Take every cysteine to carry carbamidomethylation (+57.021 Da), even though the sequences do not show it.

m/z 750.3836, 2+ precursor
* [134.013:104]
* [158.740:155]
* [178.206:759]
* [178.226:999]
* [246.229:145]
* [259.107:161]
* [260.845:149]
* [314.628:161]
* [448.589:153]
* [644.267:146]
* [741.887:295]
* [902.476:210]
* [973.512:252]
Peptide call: EFLHAQEEVK(gg)R, about even, 60%
Neutral mass: 1498.753 Da
Interpreted peaks: y6+ at 902.476 | y7+ at 973.512 | b2-H2O+ at 259.107

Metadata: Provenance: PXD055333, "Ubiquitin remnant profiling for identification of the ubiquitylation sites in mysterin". In terms of species, the sample is from Homo sapiens. Sample details: strain: HEK293T; material: cells; genotype: mysterin wild type overexpression; extract: K-ε-GG ubiquitin remnant peptide enrichment. The protease used was trypsin. The peptide ions were fragmented by HCD; the mass spectrometer was Orbitrap Fusion Lumos.